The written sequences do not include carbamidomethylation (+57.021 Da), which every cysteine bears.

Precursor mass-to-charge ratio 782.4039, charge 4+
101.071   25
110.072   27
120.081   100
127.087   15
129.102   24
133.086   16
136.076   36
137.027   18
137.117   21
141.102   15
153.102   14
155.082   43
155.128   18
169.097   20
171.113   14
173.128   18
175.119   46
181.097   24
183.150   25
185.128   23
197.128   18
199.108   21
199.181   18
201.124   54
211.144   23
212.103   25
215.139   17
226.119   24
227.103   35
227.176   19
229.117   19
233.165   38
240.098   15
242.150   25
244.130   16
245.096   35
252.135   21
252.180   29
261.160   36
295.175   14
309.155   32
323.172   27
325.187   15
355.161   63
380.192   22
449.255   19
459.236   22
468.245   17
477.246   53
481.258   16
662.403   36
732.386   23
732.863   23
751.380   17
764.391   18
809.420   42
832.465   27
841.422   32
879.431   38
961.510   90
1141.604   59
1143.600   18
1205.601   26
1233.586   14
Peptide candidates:
1) LFFSQQQPEQLVPGPGPAPM[Oxidation]PSDFQVLR 90%
Mods: oxidation on M20
Backbone bonds with an ion: 10 of 27
Organism: Homo sapiens
Neutral mass: 3125.586 Da
Peaks accounted for:
101.071 → imm. Q
120.081 → imm. F
175.119 → y1
212.103 → int GPG
226.119 → int GPA
233.165 → a2
252.135 → int PGP
261.160 → b2
309.155 → int PGPG
323.172 → int PGPA
355.161 → int QPE
468.245 → int PEQL
477.246 → b4-18
481.258 → y8(2+)
662.403 → y5
732.386 → y14-64(2+)
751.380 → b6
764.391 → y14(2+)
809.420 → y16-64(2+)
841.422 → y16(2+)
879.431 → b7
961.510 → y8
1141.604 → y10-64
1205.601 → y10
1233.586 → b10

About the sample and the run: Sample organism: Homo sapiens. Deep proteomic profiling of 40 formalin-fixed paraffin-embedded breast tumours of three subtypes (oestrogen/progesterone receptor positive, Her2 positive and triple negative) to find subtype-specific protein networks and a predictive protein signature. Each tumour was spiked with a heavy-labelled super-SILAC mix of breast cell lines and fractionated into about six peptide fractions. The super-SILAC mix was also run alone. The sample: material: breast tumour tissue (FFPE) spiked with super-SILAC mix. Digestion enzyme: trypsin. Fragmentation | HCD.